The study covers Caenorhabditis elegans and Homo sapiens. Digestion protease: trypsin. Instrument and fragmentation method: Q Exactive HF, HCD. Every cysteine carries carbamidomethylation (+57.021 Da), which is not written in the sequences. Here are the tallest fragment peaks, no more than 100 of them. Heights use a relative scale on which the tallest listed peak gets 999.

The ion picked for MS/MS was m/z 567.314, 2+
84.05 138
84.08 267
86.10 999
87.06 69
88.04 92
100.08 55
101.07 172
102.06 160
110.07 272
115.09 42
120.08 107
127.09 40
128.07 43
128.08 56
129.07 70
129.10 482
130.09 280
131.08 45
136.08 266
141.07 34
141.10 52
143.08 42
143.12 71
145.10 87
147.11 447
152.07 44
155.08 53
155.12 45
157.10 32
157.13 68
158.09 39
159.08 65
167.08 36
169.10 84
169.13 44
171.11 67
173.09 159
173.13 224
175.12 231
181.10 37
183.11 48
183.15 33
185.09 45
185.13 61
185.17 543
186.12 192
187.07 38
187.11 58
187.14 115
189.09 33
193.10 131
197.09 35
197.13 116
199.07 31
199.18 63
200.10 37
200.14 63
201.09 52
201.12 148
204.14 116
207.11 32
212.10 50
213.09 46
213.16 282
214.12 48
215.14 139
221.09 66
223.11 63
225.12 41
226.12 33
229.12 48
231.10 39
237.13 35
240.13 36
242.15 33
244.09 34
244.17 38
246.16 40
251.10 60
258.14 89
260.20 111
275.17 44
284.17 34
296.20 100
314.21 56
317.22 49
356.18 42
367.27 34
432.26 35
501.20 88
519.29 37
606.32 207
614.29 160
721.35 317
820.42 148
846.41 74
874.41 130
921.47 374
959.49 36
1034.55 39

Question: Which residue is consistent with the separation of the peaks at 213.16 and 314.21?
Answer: The step is 101.05; threonine (T) has residue mass 101.05 and matches it.

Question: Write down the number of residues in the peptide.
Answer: It has 11 residues.

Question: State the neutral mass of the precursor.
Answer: That works out to 1132.613 Da: (m/z − 1.00728) × 2.

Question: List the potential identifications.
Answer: VLTVDSSGSIR
Match probability: 0.99

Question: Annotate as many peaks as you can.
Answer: 175.12 y1 | 432.26 y4 | 519.29 y5 | 606.32 y6 | 721.35 y7 | 820.42 y8 | 921.47 y9 | 1034.55 y10 | 213.16 b2 | 314.21 b3 | 158.09 y1-NH3 | 296.20 b3-H2O | 185.17 a2 | 240.13 int. GSI-H2O | 258.14 int. GSI | 86.10 immonium L/I | 88.04 immonium D

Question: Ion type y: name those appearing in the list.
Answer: y1, y4, y5, y6, y7, y8, y9 and y10.

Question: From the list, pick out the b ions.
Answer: b2 and b3.

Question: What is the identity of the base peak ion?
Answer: m/z 86.10: immonium L/I, the immonium ion of leucine or isoleucine.